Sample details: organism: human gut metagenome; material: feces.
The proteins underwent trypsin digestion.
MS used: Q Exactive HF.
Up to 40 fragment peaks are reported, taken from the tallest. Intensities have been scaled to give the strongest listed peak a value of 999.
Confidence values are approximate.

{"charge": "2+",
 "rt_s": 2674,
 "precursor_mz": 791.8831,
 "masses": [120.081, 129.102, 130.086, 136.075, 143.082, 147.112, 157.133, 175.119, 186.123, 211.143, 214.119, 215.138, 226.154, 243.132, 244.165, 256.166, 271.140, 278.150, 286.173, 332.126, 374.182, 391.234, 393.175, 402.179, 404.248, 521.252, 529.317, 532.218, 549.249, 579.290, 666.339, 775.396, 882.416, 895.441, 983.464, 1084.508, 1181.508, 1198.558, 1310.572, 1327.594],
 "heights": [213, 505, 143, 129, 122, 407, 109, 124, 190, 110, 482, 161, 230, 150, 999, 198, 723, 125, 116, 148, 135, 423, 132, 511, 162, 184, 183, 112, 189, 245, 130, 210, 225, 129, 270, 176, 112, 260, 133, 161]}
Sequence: GQLAETTSEFDKEK - highly likely, 90%
Mods: none
Elemental formula: C67H107N17O27
Calculated mass: 1581.7522 Da
Precursor mass error: -0.4 ppm
Intensity explained: 24%
Cleavages seen: 6 of 13
Measured neutral mass: 1581.752 Da
Order not shown by the fragments: G1-E5, S8-E9, F10-D11, K12-E13
Identified fragments:
mz,ion
129.102,y1-H2O
147.112,y1
983.464,y8
882.416,y7
120.081,Imm-F
1084.508,y9
404.248,y3
130.086,y1-NH3
666.339,y5